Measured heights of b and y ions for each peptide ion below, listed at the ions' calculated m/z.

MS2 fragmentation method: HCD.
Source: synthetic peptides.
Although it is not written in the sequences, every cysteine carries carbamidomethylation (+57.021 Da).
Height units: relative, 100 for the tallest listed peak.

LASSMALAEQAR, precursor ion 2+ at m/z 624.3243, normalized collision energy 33
```
175.12 11.0 <y1+>
185.13 50.0 <b2+>
246.16 6.0 <y2+>
272.16 11.0 <b3+>
344.19 2.0 <y6++>
359.19 3.0 <b4+>
374.21 14.0 <y3+>
379.71 1.0 <y7++>
490.23 5.0 <b5+>
503.26 28.0 <y4+>
561.27 6.0 <b6+>
574.29 78.0 <y5+>
674.35 1.0 <b7+>
687.38 72.0 <y6+>
758.42 100.0 <y7+>
889.46 36.0 <y8+>
976.49 31.0 <y9+>
1063.52 68.0 <y10+>
1134.56 16.0 <y11+>
```

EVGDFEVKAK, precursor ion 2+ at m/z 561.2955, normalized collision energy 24
```
147.11 9.0 <y1+>
218.15 10.0 <y2+>
229.12 28.0 <b2+>
286.14 1.0 <b3+>
346.24 10.0 <y3+>
361.22 7.0 <y6++>
401.17 5.0 <b4+>
418.73 3.0 <y7++>
445.31 13.0 <y4+>
447.24 32.0 <y8++>
496.77 19.0 <y9++>
548.24 4.0 <b5+>
574.36 16.0 <y5+>
677.28 4.0 <b6+>
721.42 28.0 <y6+>
776.35 3.0 <b7+>
836.45 8.0 <y7+>
893.47 100.0 <y8+>
904.44 2.0 <b8+>
975.48 5.0 <b9+>
992.54 1.0 <y9+>
```

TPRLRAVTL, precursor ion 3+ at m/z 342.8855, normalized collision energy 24
```
132.10 17.0 <y1+>
233.15 3.0 <y2+>
312.70 2.0 <b5++>
348.22 4.0 <b6++>
397.75 29.0 <b7++>
448.28 100.0 <b8++>
463.30 7.0 <y8++>
```

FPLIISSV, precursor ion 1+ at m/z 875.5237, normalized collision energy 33
```
205.12 5.0 <y2+>
245.13 51.0 <b2+>
292.15 5.0 <y3+>
358.21 100.0 <b3+>
405.23 2.0 <y4+>
471.30 56.0 <b4+>
584.38 11.0 <b5+>
671.41 2.0 <b6+>
728.46 1.0 <y7+>
```

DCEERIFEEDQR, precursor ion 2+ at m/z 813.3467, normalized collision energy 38
```
175.12 13.0 <y1+>
276.06 8.0 <b2+>
303.18 100.0 <y2+>
405.11 5.0 <b3+>
418.20 4.0 <y3+>
534.15 3.0 <b4+>
546.78 4.0 <y8++>
547.25 6.0 <y4+>
611.30 6.0 <y9++>
662.26 2.0 <b10++>
676.29 4.0 <y5+>
690.25 6.0 <b5+>
755.83 14.0 <y11++>
803.34 2.0 <b6+>
823.36 11.0 <y6+>
936.44 8.0 <y7+>
950.40 3.0 <b7+>
1079.45 6.0 <b8+>
1208.49 14.0 <b9+>
1323.52 29.0 <b10+>
1451.57 1.0 <b11+>
```

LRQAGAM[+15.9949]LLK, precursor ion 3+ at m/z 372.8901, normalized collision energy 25
```
147.11 61.0 <y1+>
187.14 2.0 <y3++>
199.63 29.0 <b3++>
235.15 11.0 <b4++>
260.20 46.0 <y2+>
260.66 8.0 <y4++>
263.66 13.0 <b5++>
270.19 31.0 <b2+>
296.18 14.0 <y5++>
299.18 9.0 <b6++>
324.69 8.0 <y6++>
360.21 3.0 <y7++>
372.69 19.0 <b7++>
373.28 67.0 <y3+>
398.25 100.0 <b3+>
469.29 19.0 <b4+>
502.29 57.0 <y9++>
520.32 78.0 <y4+>
526.31 77.0 <b5+>
591.35 48.0 <y5+>
597.35 62.0 <b6+>
648.37 75.0 <y6+>
719.41 6.0 <y7+>
744.38 23.0 <b7+>
857.47 13.0 <b8+>
```